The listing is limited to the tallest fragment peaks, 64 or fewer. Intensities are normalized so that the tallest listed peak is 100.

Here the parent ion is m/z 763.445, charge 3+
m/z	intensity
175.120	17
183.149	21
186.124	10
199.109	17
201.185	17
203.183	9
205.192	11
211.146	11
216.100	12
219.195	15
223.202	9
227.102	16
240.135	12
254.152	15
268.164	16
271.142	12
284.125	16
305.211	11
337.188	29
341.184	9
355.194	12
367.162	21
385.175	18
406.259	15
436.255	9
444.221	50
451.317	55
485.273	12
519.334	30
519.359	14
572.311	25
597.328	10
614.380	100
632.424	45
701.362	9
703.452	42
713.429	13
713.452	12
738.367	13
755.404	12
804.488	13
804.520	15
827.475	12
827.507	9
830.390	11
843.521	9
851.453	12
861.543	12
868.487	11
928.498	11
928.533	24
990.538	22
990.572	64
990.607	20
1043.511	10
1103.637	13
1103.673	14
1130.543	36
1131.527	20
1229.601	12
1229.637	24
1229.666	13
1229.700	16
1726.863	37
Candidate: (itraq8)-TILATGELGSLTNVYK(itraq8) - 99%
Modifications: an iTRAQ 8-plex tag on the N-terminus and an iTRAQ 8-plex tag on K16
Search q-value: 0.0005
From protein: deoxyribose-phosphate aldolase (DERA, A0ABI7Z4I7)
Peak annotations:
mz,ion
451.317,y(1)
614.380,y(2)
713.452,y(3)
827.507,y(4)
928.533,y(5)
406.259,b(1)
632.424,b(3)
703.452,b(4)
804.520,b(5)
861.543,b(6)
990.572,b(7)
1103.673,b(8)
843.521,b(6)-H2O
1229.700,b(10)-H2O
305.211,tag ion

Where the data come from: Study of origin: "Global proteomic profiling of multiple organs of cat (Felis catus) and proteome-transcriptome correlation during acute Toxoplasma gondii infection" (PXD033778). The specimen is from Felis catus. Experimental condition: time: 7 days post-infection. The digestion used trypsin. Instrument | TripleTOF 5600.